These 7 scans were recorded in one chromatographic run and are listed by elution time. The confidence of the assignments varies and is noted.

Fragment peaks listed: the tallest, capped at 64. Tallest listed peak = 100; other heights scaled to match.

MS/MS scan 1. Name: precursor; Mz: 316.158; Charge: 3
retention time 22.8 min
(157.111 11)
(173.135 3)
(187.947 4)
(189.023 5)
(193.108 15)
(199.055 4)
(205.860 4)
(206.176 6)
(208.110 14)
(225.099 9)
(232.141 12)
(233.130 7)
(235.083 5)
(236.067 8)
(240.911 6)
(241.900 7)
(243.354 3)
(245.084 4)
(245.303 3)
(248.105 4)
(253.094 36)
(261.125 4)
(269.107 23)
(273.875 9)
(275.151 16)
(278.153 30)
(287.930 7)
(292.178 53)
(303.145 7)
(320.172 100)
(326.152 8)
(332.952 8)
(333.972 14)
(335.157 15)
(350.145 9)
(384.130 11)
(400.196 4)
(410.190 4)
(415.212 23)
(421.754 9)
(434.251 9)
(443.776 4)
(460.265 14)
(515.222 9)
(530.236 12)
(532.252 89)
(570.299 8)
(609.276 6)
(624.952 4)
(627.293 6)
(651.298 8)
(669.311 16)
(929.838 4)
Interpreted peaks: {"y2 +MK": 278.153, "y3 +H": 415.212, "y3++": 208.110, "y4 +D": 530.236, "y5 +P": 627.293, "b2 +RY": 320.172, "b4 +PD": 532.252, "b5 +H": 669.311, "b5++": 335.157, "y2-NH3": 261.125, "y5-H2O": 609.276, "b2-NH3": 303.145, "b3-NH3": 400.196, "b4-NH3": 515.222, "b5-H2O": 651.298, "b5-H2O++": 326.152, "a2": 292.178, "internal DH-CO": 225.099, "internal DH": 253.094, "internal HM": 269.107, "internal PDH": 350.145}
Likeliest peptide: RYPDHMK, probable, 95%
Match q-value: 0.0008; Protein: Green fluorescent protein (GFP, P42212); Residues whose order the peaks leave open: R1-Y2, M6-K7

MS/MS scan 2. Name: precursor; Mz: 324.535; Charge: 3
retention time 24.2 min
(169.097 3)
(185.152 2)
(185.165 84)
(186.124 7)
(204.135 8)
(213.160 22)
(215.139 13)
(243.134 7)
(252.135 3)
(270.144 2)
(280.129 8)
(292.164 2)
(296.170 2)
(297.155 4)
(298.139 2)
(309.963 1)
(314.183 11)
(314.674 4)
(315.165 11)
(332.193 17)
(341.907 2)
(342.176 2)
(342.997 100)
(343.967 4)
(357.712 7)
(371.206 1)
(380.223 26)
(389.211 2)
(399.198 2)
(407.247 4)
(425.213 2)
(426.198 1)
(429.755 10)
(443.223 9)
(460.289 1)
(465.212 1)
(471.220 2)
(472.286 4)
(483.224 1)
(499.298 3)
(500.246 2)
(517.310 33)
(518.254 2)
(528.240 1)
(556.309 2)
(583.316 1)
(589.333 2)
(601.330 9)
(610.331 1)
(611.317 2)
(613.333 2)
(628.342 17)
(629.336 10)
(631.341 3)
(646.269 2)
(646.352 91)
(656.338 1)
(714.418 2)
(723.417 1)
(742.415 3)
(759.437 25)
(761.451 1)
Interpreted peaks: {"y2 +GK": 204.135, "y3 +Q": 332.193, "y4 +K(+57.02)": 517.310, "y5 +E": 646.352, "y6 +I": 759.437, "y6++": 380.223, "y7++ +V": 429.755, "b2 +IV": 213.160, "y2-H2O": 186.124, "y3-H2O": 314.183, "y3-NH3": 315.165, "y4-H2O": 499.298, "y5-H2O": 628.342, "y5-H2O++": 314.674, "y6-NH3": 742.415, "a2": 185.165, "internal IE-CO": 215.139, "internal IE": 243.134, "internal K(+57.02)QG": 371.206, "internal EK(+57.02)Q-H2O": 425.213, "internal EK(+57.02)Q": 443.223, "internal EK(+57.02)QG": 500.246, "internal IEK(+57.02)Q": 556.309}
Likeliest peptide: IVIEK(+57.02)QGK, favoured, 75%; else something else, outside chance, 25%

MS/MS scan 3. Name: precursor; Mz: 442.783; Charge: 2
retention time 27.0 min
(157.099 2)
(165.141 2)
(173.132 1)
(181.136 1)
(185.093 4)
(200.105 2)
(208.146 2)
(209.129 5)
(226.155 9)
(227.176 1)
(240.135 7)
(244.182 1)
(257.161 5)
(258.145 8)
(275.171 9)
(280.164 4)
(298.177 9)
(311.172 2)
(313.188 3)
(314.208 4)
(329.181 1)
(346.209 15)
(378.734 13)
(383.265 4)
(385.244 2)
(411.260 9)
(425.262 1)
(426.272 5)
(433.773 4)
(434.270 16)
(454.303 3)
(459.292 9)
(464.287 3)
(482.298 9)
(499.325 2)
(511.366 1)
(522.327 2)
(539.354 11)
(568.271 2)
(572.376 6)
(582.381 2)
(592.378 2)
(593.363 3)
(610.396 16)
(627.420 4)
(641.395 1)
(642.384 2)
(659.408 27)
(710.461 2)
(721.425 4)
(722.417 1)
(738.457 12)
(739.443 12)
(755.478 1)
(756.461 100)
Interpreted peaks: {"y2 +QK": 275.171, "y3 +A": 346.209, "y4 +L": 459.292, "y5 +L": 572.376, "y6 +S": 659.408, "y7 +P": 756.461, "y7++": 378.734, "b2 +KP": 226.155, "b3 +S": 313.188, "b4 +L": 426.272, "b5 +L": 539.354, "b6 +A": 610.396, "b7 +Q": 738.457, "y2-H2O": 257.161, "y2-NH3": 258.145, "y3-NH3": 329.181, "y6-H2O": 641.395, "y6-NH3": 642.384, "b2-H2O": 208.146, "b2-NH3": 209.129, "b5-NH3": 522.327, "b6-H2O": 592.378, "b6-NH3": 593.363, "b7-NH3": 721.425, "a7": 710.461, "p-H2O++": 433.773, "p-NH3++": 434.270, "internal PS": 185.093, "internal AQ": 200.105, "internal LL": 227.176, "internal PSL-H2O": 280.164, "internal PSL": 298.177, "internal SLL": 314.208, "internal SLLA": 385.244, "internal PSLL": 411.260, "internal PSLLA": 482.298}
Likeliest peptide: KPSLLAQK, secure, 99%
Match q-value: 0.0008; Protein: AP-2 complex subunit mu (Ap2m1, P84092); Residues whose order the peaks leave open: none

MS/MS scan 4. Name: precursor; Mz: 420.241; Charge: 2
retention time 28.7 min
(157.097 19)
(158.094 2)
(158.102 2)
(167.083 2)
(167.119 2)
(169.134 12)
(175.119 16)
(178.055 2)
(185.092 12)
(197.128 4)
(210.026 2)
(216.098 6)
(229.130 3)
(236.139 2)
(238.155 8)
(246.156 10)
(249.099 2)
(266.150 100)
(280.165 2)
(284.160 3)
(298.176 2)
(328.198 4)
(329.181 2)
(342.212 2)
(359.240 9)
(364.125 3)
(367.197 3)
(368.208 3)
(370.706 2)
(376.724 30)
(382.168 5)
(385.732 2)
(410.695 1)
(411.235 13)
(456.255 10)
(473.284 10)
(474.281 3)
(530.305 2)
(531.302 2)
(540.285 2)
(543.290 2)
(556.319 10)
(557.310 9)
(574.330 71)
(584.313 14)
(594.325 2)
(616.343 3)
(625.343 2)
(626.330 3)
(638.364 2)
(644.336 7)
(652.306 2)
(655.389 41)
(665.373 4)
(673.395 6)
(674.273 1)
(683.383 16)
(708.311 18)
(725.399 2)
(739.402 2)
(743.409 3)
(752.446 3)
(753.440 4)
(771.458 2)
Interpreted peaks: {"y1 +R": 175.119, "y2 +A": 246.156, "y3 +I": 359.240, "y4 +N": 473.284, "y5 +T(-18.01)": 556.319, "y6 +V": 655.389, "y6++": 328.198, "y7 +P": 752.446, "y7++": 376.724, "b2 +SP": 185.092, "b3 +V": 284.160, "b4 +T(-18.01)": 367.197, "b6 +NI": 594.325, "y1-NH3": 158.094, "y2-NH3": 229.130, "y3-NH3": 342.212, "y4-NH3": 456.255, "y6-NH3": 638.364, "y7-NH3++": 368.208, "b2-H2O": 167.083, "b3-H2O": 266.150, "a2": 157.097, "p-H2O++": 411.235, "internal PV-CO": 169.134, "internal PV": 197.128, "internal PVT(-18.01)": 280.165, "a2 isotope": 158.102}
Likeliest peptide: SPVT(-18.01)NIAR, outside chance, 25%; else something else, favoured, 75%

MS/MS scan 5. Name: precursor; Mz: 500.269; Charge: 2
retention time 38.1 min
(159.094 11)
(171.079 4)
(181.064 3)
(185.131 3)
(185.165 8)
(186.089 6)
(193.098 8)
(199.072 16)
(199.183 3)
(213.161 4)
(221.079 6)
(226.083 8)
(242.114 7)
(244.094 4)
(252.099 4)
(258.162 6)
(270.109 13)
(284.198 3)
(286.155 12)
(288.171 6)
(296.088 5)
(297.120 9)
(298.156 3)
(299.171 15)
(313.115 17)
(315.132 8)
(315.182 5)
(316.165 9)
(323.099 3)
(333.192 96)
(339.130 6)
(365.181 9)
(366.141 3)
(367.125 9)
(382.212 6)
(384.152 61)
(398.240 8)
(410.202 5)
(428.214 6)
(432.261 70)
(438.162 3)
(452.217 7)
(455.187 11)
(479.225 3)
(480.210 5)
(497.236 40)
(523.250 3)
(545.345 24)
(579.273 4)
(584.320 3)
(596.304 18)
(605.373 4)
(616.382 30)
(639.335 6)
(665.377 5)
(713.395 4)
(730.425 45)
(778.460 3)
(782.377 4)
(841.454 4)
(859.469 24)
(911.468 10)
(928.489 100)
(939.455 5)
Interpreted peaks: {"y2 +WK": 333.192, "y3 +V": 432.261, "y4 +I": 545.345, "y5 +A": 616.382, "y6 +N": 730.425, "y7 +E": 859.469, "y8 +S(-18.01)": 928.489, "b3 +AS(-18.01)E": 270.109, "b4 +N": 384.152, "b5 +A": 455.187, "y2-H2O": 315.182, "y2-NH3": 316.165, "y6-NH3": 713.395, "y7-H2O": 841.454, "y8-NH3": 911.468, "b3-H2O": 252.099, "b4-H2O": 366.141, "b4-NH3": 367.125, "b5-NH3": 438.162, "a3": 242.114, "internal IV-CO": 185.165, "internal NA": 186.089, "internal S(-18.01)E": 199.072, "internal IV": 213.161, "internal EN-H2O": 226.083, "internal EN": 244.094, "internal VW-CO": 258.162, "internal AIV": 284.198, "internal VW": 286.155, "internal ENA-H2O": 297.120, "internal NAI": 299.171, "internal S(-18.01)EN": 313.115, "internal ENA": 315.132, "internal NAIV": 398.240, "internal ENAI": 428.214, "imm(W)": 159.094}
Likeliest peptide: AS(-18.01)ENAIVWK, probable, 90%
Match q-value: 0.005; Protein: AP-2 complex subunit mu (Ap2m1, P84092); Residues whose order the peaks leave open: W8-K9

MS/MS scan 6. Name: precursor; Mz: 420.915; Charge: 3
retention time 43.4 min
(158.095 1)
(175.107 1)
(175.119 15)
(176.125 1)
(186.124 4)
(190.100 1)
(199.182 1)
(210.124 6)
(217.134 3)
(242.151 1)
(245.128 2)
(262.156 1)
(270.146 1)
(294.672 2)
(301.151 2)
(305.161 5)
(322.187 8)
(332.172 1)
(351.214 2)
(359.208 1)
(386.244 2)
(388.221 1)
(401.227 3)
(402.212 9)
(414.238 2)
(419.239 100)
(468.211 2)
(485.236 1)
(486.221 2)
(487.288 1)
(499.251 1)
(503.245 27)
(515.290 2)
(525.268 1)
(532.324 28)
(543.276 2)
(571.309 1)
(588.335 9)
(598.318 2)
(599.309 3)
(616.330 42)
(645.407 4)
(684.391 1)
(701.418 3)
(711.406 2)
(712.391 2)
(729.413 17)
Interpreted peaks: {"y1 +R": 175.119, "y2 +F": 322.187, "y3 +P": 419.239, "y3++": 210.124, "y4 +L": 532.324, "y5 +I": 645.407, "b3 +(+57.02)-TTK": 388.221, "b4 +D": 503.245, "b5 +I": 616.330, "b6 +I": 729.413, "y2-NH3": 305.161, "y3-H2O": 401.227, "y3-NH3": 402.212, "b4-H2O": 485.236, "b4-NH3": 486.221, "b5-H2O": 598.318, "b5-NH3": 599.309, "b6-H2O": 711.406, "b6-NH3": 712.391, "a5": 588.335, "a6": 701.418, "internal PF-CO": 217.134, "internal PF": 245.128, "y1 isotope": 176.125}
Likeliest peptide: (+57.02)-TTKDIILPFR, favoured, 65%; else TTK(+57.02)DIILPFR, outside chance, 10%; else something else, outside chance, 25%
The site of the modification is ambiguous.

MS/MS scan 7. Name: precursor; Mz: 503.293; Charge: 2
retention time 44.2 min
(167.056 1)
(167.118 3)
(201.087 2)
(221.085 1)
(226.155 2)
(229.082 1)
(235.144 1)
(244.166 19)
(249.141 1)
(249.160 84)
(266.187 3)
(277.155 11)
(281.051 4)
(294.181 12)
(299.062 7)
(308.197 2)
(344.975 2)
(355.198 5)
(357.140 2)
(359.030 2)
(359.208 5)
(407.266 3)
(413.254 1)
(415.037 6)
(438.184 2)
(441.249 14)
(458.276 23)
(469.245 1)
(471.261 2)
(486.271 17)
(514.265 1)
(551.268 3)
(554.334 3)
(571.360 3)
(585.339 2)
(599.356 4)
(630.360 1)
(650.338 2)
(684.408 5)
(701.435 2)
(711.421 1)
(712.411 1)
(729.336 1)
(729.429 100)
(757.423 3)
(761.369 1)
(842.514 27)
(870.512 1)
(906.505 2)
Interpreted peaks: {"y2 +PK": 244.166, "y3 +E(-18.01)": 355.198, "y6 +KVF": 729.429, "y7 +L": 842.514, "b2 +YL": 277.155, "y2-H2O": 226.155, "y6-H2O": 711.421, "a2": 249.160, "internal KVFE(-18.01)": 486.271}
Likeliest peptide: YLKVFE(-18.01)PK, favoured, 80%; else something else, outside chance, 20%

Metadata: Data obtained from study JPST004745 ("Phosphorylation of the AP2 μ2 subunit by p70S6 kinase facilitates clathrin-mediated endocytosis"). Organism: Rattus rattus. Recorded for this sample: treatment: p70S6 kinase inhibitor. The proteins had been digested by trypsin. Acquisition details: instrument LTQ Orbitrap Elite, fragmentation HCD.